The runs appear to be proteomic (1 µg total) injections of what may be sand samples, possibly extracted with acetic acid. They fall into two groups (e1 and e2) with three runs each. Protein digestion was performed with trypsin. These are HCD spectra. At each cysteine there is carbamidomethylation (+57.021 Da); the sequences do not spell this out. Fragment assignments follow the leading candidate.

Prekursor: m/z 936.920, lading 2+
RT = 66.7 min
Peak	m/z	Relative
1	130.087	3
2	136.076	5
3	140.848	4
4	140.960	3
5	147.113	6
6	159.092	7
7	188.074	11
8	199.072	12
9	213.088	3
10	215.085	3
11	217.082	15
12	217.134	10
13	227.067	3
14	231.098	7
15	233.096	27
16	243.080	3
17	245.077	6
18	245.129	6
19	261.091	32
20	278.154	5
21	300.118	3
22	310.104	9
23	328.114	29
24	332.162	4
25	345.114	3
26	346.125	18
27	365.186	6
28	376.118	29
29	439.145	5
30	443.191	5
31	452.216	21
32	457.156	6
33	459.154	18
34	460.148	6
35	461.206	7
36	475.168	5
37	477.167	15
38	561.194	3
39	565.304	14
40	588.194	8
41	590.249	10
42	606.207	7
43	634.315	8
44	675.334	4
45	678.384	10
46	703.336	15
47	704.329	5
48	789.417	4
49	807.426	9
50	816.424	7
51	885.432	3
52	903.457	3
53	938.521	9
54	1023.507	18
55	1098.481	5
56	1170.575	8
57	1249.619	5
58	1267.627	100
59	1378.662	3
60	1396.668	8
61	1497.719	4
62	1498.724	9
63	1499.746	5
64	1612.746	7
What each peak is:
y1 +K	147.113
y2 +M	278.154
y3 +S	365.186
y4 +S	452.216
y5 +L	565.304
y6 +L	678.384
y7 +E	807.426
y9 +SE	1023.507
y10 +F	1170.575
y11 +P	1267.627
y11^2+	634.315
y12 +E	1396.668
y13 +T	1497.719
y14 +D	1612.746
b2 +ME	261.091
b3 +D	376.118
b4 +T	477.167
b5 +E	606.207
y1-NH3	130.087
y7-H2O	789.417
y11-H2O	1249.619
y12-H2O	1378.662
b2-H2O	243.080
b4-H2O	459.154
b5-H2O	588.194
a2	233.096
DT-H2O internal	199.072
TE-H2O internal	213.088
DT internal	217.082
PF-CO internal	217.134
ED-H2O internal	227.067
TE internal	231.098
ED internal	245.077
PF internal	245.129
EDT-H2O internal	328.114
PFS internal	332.162
EDT internal	346.125
EPFS internal	461.206
EDTE internal	475.168
PFSEE internal	590.249
PFSEEL internal	703.336
Proposed peptide: MEDTEPFSEELLSSMK, probability 99%
Elemental formula: C79H125N17O31S2; Explained intensity: 81%; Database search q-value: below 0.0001; Measured neutral mass: 1871.825 Da; Order not shown by the fragments: M1-E2, S8-E9